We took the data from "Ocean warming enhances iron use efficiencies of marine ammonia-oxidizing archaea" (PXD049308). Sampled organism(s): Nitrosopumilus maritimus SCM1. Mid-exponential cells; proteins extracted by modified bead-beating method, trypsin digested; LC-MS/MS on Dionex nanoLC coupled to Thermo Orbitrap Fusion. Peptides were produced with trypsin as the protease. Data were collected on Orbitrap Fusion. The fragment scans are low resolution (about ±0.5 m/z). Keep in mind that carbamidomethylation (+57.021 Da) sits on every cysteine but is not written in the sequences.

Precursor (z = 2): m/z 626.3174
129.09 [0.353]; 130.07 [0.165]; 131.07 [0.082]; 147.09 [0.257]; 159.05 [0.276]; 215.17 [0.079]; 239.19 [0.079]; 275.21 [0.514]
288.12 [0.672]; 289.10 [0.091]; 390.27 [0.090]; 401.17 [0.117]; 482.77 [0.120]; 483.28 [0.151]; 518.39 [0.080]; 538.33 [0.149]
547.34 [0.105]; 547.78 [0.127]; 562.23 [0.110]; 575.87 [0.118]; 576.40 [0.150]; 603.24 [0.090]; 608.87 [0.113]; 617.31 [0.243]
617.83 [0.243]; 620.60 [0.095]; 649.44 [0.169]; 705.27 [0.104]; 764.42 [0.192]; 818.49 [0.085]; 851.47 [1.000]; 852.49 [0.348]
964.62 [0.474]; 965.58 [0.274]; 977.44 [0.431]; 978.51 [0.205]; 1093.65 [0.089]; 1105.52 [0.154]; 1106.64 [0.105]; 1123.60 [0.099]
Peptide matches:
1. TGEISDMKDKK - 99%
Mods: none
Formula: C51H90N14O20S
Cleavages seen: 10 of 10
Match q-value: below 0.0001
Protein: Elongation factor 2 (fusA, A9A4F5)
Location: 503-513
Order not shown by the fragments: none
Fragment assignments:
  147.09 y1
  275.21 y2
  390.27 y3
  518.39 y4
  649.44 y5
  764.42 y6
  851.47 y7
  964.62 y8
  482.77 y8²⁺
  1093.65 y9
  547.34 y9²⁺
  575.87 y10²⁺
  159.05 b2
  288.12 b3
  401.17 b4
  603.24 b6
  977.44 b9
  1105.52 b10
  129.09 y1-H2O
  538.33 y9-H2O²⁺
  617.31 precursor-H2O²⁺
  852.49 y7 iso1
  965.58 y8 iso1
  978.51 b9 iso1
  1106.64 b10 iso1